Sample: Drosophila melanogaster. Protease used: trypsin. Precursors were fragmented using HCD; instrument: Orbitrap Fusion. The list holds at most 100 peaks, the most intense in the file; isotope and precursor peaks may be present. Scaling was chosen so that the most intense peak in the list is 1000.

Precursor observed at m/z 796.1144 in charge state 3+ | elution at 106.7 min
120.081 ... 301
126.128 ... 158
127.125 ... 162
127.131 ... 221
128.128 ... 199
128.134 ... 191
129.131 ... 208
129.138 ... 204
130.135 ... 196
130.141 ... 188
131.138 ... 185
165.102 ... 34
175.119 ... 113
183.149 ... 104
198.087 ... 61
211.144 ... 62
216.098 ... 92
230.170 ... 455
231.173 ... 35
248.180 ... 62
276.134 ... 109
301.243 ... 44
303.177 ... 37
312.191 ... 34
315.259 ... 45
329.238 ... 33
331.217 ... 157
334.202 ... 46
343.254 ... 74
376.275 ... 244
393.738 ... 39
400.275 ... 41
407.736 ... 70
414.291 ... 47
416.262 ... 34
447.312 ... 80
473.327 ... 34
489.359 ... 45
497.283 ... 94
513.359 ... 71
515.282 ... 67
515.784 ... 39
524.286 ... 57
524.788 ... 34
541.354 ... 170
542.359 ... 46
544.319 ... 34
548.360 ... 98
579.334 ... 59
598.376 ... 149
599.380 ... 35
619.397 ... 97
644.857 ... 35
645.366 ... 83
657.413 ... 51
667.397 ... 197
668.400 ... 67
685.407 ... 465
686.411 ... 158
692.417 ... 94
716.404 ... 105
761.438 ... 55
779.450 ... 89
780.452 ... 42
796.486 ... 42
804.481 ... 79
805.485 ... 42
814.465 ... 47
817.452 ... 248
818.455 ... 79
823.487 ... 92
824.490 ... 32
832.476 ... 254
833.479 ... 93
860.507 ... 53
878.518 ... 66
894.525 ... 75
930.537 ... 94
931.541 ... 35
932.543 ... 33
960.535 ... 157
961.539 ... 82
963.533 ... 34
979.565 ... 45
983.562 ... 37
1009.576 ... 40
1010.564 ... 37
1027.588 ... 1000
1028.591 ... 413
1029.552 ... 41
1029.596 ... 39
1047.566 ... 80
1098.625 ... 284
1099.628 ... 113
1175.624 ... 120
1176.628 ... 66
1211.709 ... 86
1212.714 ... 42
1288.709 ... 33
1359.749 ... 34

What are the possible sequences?
1. [TMT6plex]-TPIGSFQSQLAPLTATQLGAR (99%)

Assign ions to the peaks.
175.119 [y1]; 303.177 [y3]; 416.262 [y4]; 544.319 [y5]; 645.366 [y6]; 716.404 [y7]; 817.452 [y8]; 930.537 [y9]; 1027.588 [y10]; 1098.625 [y11]; 1211.709 [y12]; 331.217 [b1]; 541.354 [b3]; 598.376 [b4]; 685.407 [b5]; 832.476 [b6]; 960.535 [b7]; 1047.566 [b8]; 1175.624 [b9]; 1288.709 [b10]; 1359.749 [b11]; 1009.576 [y10-H2O]; 1010.564 [y10-NH3]; 667.397 [b5-H2O]; 814.465 [b6-H2O]; 1029.552 [b8-H2O]; 400.275 [a2]; 513.359 [a3]; 657.413 [a5]; 804.481 [a6]; 932.543 [a7]; 183.149 [int PI-CO]; 198.087 [int QS-H2O]; 211.144 [int PI]; 216.098 [int QS]; 276.134 [int FQ]; 312.191 [int PLT]; 120.081 [imm. F]; 230.170 [intact tag]; 126.128 [reporter]; 127.125 [reporter]; 127.131 [reporter]; 128.128 [reporter]; 128.134 [reporter]; 129.131 [reporter]; 129.138 [reporter]; 130.135 [reporter]; 130.141 [reporter]; 131.138 [reporter]; 231.173 [intact tag isotope]; 542.359 [b3 isotope]; 599.380 [b4 isotope]; 668.400 [b5-H2O isotope]; 686.411 [b5 isotope]; 805.485 [a6 isotope]; 818.455 [y8 isotope]; 833.479 [b6 isotope]; 931.541 [y9 isotope]; 961.539 [b7 isotope]; 1028.591 [y10 isotope]; 1029.596 [y10 2nd isotope]; 1099.628 [y11 isotope]; 1176.628 [b9 isotope]; 1212.714 [y12 isotope]